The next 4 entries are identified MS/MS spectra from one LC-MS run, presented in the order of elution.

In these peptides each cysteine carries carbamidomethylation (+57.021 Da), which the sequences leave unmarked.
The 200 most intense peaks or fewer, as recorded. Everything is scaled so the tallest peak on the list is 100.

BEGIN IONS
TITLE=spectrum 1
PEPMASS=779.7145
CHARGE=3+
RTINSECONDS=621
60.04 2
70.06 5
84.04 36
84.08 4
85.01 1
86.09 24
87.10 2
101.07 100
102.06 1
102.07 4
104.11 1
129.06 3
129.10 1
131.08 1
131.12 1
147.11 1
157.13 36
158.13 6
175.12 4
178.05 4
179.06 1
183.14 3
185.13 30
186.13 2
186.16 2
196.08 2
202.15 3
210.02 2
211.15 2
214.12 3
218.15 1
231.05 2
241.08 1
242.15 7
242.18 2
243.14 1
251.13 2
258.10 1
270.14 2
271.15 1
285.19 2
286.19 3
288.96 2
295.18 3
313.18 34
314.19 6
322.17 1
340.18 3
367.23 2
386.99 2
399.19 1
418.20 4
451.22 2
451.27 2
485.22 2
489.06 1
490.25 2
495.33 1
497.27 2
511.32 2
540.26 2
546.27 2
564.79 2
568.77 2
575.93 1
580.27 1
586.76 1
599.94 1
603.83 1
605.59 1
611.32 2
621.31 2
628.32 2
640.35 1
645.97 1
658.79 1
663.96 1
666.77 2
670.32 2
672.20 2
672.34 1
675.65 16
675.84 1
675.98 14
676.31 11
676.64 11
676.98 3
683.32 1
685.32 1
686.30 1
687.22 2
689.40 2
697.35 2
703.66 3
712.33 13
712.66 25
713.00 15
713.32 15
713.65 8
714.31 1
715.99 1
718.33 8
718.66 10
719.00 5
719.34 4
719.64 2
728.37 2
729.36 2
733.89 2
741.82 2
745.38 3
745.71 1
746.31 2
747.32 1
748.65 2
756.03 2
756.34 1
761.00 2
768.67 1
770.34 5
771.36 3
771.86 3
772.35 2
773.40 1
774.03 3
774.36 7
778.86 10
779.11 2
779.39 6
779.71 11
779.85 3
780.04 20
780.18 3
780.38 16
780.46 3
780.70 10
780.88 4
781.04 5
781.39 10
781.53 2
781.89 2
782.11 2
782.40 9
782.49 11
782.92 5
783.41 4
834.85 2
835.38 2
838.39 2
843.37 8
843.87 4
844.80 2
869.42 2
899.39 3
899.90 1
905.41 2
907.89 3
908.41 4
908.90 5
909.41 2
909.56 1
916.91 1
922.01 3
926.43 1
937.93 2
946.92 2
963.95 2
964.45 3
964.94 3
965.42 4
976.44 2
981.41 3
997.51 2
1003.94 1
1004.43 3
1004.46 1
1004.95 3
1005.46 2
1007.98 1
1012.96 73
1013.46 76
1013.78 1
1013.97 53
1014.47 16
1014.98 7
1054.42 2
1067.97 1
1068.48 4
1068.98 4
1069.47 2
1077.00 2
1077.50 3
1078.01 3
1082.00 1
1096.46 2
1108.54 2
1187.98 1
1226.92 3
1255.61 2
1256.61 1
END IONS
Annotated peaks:
ion	m/z
y1 +R	175.12
y4 +AGD	418.20
y5 +Q	546.27
y6 +H	683.32
y7 +S	770.34
y8 +V	869.42
y9 +K	997.51
y11 +EE	1255.61
y15++	843.37
y16++ +E	907.89
y17++ +L	964.45
y18++ +P	1012.96
y19++ +Q	1077.00
y19+++	718.33
y20+++ +L	756.03
b2 +AL	185.13
b3 +Q	313.18
b20++	1082.00
y9-H2O++	490.25
y10-H2O	1108.54
y13-NH3++	741.82
y15-NH3++	834.85
y16-NH3++	899.39
y18-H2O++	1003.94
y18-NH3++	1004.43
y19-H2O++	1067.97
y19-NH3++	1068.48
b3-H2O	295.18
a2	157.13
a3	285.19
parent-NH3+++	774.03
int. PL	211.15
int. PLE-H2O	322.17
int. PLE	340.18
immonium P	70.06
immonium E-H2O	84.04
immonium K-NH3	84.08
immonium L/I	86.09
immonium Q	101.07
immonium E	102.06
immonium L/I iso1	87.10
immonium Q iso1	102.07
a2 iso1	158.13
b3 iso1	314.19
y19+++ iso1	718.66
y19+++ iso2	719.00
y19+++ iso3	719.34
parent-NH3+++ iso1	774.36
y15++ iso1	843.87
y16-NH3++ iso1	899.90
y18++ iso1	1013.46
y18++ iso2	1013.97
y18++ iso3	1014.47
y19-NH3++ iso1	1068.98
y19++ iso1	1077.50
y19++ iso2	1078.01
y11 iso1	1256.61
Rank 1: ALQPLEEGEDEEKVSHQAGDR (0.99)

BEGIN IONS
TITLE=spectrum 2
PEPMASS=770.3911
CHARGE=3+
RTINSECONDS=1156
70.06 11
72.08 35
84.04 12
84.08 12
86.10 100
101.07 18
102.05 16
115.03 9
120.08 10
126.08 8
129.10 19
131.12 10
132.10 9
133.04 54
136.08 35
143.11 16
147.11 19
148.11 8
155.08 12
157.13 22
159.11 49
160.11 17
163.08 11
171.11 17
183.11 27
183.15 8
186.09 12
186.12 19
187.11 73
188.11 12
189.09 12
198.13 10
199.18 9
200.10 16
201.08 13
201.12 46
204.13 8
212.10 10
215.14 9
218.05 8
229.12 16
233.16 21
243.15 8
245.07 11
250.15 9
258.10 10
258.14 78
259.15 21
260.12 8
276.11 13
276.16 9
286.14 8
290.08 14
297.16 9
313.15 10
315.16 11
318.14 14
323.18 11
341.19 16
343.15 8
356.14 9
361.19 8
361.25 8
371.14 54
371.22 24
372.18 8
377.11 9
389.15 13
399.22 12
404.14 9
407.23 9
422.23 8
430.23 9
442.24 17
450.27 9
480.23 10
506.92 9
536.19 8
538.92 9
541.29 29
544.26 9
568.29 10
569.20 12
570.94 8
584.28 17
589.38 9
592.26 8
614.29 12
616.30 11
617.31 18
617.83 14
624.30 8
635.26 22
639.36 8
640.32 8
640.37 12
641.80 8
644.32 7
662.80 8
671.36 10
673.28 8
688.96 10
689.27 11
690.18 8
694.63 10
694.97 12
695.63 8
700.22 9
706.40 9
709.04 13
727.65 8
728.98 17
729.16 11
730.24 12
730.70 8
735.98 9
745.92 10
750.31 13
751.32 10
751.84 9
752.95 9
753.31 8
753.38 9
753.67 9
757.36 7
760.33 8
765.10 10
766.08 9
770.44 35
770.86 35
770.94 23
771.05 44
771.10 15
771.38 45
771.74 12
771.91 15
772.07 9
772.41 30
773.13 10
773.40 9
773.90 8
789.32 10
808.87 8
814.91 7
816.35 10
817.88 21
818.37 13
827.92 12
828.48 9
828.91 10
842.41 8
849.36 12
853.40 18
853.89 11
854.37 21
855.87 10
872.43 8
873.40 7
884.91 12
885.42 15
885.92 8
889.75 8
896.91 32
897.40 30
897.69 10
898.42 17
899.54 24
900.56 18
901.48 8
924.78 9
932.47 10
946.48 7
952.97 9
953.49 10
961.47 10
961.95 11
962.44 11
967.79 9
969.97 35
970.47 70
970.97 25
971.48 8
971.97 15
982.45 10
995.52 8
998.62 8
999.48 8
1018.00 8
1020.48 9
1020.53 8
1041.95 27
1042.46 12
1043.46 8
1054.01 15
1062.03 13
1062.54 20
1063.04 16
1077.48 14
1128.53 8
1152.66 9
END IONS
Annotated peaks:
ion	m/z
y1 +K	147.11
y2 +G	204.13
y3 +H	341.19
y7	772.41
y16++	884.91
y18++ +GI	969.97
y20++ +AI	1062.03
b2 +SV	187.11
b3 +A	258.14
b4 +I	371.22
y2-H2O	186.12
y3-H2O	323.18
y17-H2O++	932.47
y18-NH3++	961.47
y19-NH3++	1018.00
a2	159.11
int. GTT	260.12
int. IGID	399.22
immonium V	72.08
immonium Q-NH3	84.04
immonium K-NH3	84.08
immonium L/I	86.10
immonium Q	101.07
immonium F	120.08
immonium C(cam)	133.04
immonium Y	136.08
b3 iso1	259.15
y7 iso1	773.40
y18++ iso1	970.47
y18++ iso2	970.97
y18++ iso3	971.48
y20++ iso1	1062.54
y20++ iso2	1063.04
Rank 1: SVAIGIDLGTTYSCVGVFQHGK (0.90)

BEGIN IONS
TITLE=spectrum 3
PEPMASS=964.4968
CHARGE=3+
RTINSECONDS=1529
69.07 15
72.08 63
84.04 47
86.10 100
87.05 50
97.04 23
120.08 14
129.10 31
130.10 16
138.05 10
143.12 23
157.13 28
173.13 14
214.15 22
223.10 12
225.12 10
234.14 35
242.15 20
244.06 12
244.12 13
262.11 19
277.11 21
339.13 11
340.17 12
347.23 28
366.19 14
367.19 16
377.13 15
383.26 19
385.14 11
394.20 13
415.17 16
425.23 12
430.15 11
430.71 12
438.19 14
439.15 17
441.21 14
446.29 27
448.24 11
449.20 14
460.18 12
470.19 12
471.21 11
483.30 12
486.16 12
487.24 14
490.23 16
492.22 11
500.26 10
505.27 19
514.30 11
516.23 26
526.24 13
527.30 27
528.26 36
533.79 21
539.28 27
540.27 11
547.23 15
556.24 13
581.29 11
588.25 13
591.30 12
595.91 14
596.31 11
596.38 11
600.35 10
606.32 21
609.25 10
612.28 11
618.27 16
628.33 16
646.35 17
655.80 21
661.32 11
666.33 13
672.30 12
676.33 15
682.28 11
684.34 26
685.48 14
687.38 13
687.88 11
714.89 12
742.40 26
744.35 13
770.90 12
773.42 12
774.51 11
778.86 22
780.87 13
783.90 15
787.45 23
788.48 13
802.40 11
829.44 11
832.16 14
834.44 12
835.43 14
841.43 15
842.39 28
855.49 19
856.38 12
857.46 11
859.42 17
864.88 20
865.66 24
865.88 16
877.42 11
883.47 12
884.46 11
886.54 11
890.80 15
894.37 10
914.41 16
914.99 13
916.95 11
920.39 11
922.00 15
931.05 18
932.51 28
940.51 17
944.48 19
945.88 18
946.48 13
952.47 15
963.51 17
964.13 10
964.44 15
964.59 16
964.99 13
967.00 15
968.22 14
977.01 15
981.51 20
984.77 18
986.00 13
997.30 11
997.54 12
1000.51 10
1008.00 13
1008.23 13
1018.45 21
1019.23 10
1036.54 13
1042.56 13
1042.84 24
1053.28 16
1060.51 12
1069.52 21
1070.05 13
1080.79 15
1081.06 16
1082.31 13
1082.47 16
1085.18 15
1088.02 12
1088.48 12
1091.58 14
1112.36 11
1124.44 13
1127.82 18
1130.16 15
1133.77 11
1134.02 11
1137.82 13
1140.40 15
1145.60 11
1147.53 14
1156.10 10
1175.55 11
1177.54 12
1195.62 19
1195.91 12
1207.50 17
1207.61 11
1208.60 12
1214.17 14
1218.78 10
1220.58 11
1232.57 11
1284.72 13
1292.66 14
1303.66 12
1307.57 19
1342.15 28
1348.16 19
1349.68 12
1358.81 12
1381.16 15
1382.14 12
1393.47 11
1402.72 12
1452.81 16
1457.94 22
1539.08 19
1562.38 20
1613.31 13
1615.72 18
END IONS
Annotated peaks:
ion	m/z
y2 +SK	234.14
y3 +I	347.23
y4 +V	446.29
y5 +C	606.32
y7 +DL	834.44
y12	1292.66
y13 +G	1349.68
b2 +QL	242.15
b6	628.33
b9 +IAA	883.47
b10 +G	940.51
y13-H2O++	666.33
y15-NH3++	780.87
b2-NH3	225.12
b5-H2O	539.28
b5-NH3	540.27
a2	214.15
a9	855.49
immonium E-H2O	84.04
immonium L/I	86.10
immonium N	87.05
Rank 1: QLVSEAIAAGIFNDLGSGSNIDLCVISK (0.85)

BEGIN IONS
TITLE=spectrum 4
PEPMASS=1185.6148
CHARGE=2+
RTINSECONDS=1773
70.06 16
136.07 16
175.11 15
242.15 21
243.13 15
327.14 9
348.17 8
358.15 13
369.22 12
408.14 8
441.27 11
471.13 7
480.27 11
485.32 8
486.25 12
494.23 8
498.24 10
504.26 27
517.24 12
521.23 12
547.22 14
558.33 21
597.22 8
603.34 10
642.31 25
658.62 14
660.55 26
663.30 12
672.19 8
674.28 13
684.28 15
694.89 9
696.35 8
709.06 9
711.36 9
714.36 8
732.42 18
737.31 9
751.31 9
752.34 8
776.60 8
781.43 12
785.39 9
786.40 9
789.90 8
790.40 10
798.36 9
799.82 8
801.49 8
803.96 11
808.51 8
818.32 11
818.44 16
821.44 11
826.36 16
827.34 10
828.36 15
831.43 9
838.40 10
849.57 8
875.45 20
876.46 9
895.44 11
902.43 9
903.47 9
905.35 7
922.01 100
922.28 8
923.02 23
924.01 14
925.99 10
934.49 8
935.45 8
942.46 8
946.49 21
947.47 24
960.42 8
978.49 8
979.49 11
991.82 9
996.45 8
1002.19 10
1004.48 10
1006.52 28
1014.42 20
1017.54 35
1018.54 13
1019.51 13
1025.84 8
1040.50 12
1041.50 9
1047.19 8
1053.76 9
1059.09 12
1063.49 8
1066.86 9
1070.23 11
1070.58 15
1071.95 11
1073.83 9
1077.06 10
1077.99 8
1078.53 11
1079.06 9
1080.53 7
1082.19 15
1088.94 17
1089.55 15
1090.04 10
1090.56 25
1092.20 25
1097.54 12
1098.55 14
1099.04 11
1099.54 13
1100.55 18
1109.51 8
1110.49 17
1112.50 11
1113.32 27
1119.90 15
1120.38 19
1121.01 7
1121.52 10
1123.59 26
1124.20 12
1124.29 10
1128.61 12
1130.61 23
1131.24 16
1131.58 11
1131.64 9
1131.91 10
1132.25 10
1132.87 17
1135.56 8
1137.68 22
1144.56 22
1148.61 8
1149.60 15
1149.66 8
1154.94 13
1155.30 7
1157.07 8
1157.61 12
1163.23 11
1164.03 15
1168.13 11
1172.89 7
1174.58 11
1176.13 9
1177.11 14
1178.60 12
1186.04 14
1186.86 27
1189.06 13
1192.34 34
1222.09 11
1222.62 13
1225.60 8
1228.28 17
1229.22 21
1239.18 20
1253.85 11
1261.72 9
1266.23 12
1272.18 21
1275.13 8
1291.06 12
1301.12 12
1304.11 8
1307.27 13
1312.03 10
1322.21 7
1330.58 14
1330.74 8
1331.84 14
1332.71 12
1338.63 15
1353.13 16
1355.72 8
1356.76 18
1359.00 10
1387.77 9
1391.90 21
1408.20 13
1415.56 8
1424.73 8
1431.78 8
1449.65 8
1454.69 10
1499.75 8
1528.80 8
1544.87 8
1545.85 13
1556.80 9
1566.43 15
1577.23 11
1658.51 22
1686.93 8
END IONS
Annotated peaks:
ion	m/z
y5	603.34
y7 +SQ	818.44
y8 +G	875.45
y9 +A	946.49
y10 +A	1017.54
y11 +L	1130.61
y13 +SL	1330.74
y14 +T	1431.78
y15 +L	1544.87
y17 +AA	1686.93
b3 +YDE	408.14
b4 +L	521.23
b5 +Y	684.28
b7 +AA	826.36
b9 +LT	1040.50
b13	1424.73
b6-H2O	737.31
b10-H2O	1109.51
b11-H2O	1222.62
parent-NH3++	1177.11
immonium Y	136.07
y10 iso1	1018.54
b9 iso1	1041.50
Rank 1: YDELYAALTSLLAAGSQLDTVR (0.90)

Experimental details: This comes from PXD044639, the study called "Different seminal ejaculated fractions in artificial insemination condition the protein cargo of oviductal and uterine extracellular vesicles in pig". Organism: Sus scrofa domesticus. Experimental condition: strain: Large White x Landrace crossbred sows; time: day 6 after onset of estrus or insemination; method: Agilent 6550 Q-TOF, reversed-phase C18, positive ESI, auto MS/MS. The digest was prepared with trypsin. Fragment ions were generated by CID.